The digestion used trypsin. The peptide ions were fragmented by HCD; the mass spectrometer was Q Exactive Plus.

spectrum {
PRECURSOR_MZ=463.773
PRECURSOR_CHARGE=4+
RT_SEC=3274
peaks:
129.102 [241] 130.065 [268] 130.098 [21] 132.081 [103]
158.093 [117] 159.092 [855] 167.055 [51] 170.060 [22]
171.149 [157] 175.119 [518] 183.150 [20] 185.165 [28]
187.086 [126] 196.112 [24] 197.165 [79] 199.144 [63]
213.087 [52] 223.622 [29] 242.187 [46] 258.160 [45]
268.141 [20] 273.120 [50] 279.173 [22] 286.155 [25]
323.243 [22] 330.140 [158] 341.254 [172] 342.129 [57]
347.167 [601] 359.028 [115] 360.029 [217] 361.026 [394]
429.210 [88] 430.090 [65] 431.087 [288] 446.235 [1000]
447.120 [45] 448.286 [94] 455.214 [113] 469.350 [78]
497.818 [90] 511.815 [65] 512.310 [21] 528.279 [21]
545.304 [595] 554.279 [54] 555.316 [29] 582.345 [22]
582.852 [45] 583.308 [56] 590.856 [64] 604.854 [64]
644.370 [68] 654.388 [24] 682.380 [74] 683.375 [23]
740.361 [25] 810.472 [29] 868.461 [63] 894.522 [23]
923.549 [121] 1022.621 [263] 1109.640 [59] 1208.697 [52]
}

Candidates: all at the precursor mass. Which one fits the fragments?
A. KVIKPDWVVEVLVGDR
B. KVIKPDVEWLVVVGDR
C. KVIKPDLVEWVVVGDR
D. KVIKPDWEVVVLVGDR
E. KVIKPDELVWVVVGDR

Answer: E, KVIKPDELVWVVVGDR. Number of matched b and y ions: 6 for A, 11 for B, 13 for C, 6 for D and 15 for E.

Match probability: 0.99
Annotated peaks:
y1 175.119
y3 347.167
y4 446.235
y4++ 223.622
y5 545.304
y6 644.370
b3 341.254
b4 469.350
b7 810.472
b8 923.549
b9 1022.621
b9++ 511.815
b10 1208.697
b10++ 604.854
b11++ 654.388
y1-NH3 158.093
y2-NH3 273.120
y3-NH3 330.140
y4-NH3 429.210
y5-NH3 528.279
b3-H2O 323.243
internal VV-CO 171.149
internal VV 199.144
internal PD 213.087
internal IK 242.187
internal VW-CO 258.160
internal VW 286.155
internal PDE 342.129
internal PDEL 455.214
internal PDELV 554.279
internal PDELVW 740.361
W immonium 159.092